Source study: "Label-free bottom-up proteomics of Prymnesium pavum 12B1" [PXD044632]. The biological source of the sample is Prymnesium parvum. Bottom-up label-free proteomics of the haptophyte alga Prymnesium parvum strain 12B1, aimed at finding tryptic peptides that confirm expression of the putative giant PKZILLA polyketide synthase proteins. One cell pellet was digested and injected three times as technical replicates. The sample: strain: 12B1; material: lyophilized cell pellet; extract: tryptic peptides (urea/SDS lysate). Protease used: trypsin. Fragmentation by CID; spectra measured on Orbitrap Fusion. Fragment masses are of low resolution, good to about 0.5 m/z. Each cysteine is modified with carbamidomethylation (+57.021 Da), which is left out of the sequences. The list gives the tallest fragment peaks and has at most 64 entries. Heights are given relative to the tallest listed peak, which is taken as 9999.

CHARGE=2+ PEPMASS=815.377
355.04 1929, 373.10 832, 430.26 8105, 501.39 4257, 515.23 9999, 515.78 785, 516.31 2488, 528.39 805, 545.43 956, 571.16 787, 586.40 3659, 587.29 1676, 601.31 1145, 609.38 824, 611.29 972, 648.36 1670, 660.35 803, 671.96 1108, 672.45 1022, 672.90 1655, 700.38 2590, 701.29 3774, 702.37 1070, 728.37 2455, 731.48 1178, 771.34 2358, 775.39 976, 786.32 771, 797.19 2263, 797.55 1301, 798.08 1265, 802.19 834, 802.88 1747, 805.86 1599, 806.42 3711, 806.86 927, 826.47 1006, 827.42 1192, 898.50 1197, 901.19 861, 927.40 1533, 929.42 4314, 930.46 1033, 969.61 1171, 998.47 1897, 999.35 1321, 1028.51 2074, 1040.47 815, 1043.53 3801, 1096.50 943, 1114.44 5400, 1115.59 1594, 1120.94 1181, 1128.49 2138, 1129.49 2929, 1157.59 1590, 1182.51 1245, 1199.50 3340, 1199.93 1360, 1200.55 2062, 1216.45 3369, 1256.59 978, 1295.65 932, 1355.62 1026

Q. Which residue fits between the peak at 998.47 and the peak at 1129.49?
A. The gap amounts to 131.02; the matching residue is methionine (M) at residue mass 131.04.

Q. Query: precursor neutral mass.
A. Neutral mass = 2 × (m/z − 1.00728) = 1628.739 Da.

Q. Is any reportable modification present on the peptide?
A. No modification to report.

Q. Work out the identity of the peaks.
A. 430.26 y3-H2O+, 501.39 b6+, 701.29 y12++, 806.42 precursor-H2O++, 1216.45 y10+, 1129.49 y9+, 998.47 y8+, 927.40 y7+, 999.35 y8+ iso1, 1182.51 b12+, 826.47 y6+, 611.29 y4+, 786.32 b9-H2O+

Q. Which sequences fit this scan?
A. TGAALSMATSQYWDK, secure

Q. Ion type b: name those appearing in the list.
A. b6 and b12.

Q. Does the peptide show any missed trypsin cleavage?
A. No.

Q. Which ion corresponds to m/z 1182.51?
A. The m/z 1182.51 peak is b12+, meaning the first 12 residues (TGAALSMATSQY), charge 1+.

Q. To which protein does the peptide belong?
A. Dynein light chain (AB1Y20_006962, A0AB34J2A3), residues 79 to 93.